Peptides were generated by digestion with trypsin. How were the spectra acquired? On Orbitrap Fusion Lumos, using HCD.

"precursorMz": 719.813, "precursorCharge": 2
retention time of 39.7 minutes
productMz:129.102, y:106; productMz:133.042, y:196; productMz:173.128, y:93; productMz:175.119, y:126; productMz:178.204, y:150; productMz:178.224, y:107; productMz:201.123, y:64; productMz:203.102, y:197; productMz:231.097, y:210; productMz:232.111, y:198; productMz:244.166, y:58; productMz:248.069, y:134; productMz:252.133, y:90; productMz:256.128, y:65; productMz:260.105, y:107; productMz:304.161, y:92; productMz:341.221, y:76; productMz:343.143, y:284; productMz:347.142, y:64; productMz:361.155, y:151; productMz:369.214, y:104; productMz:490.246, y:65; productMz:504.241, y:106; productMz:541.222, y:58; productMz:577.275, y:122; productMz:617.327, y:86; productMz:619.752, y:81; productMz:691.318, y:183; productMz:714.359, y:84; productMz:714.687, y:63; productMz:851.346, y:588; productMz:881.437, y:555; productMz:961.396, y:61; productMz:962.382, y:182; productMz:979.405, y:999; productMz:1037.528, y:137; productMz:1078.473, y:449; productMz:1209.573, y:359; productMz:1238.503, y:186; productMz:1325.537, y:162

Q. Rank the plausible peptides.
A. LSC(cam)VQC(cam)NSWER (prob. 99%)

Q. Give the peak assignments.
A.
mz,ion
133.042,imm. C(cam)
173.128,a2
175.119,y1
201.123,b2
232.111,int C(cam)V-28
248.069,int SC(cam)
260.105,int C(cam)V
304.161,y2
343.143,b3-18
361.155,b3
577.275,y4
619.752,y9^2
691.318,y5
851.346,y6
961.396,y7-18
962.382,y7-17
979.405,y7
1078.473,y8
1238.503,y9
1325.537,y10

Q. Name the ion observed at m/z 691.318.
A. The ion observed at m/z 691.318 is y5. It represents the last 5 residues (NSWER), charge 1+.

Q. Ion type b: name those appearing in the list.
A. b2 and b3.

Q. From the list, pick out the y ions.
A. y1, y2, y4, y5, y6, y7, y8, y9 and y10.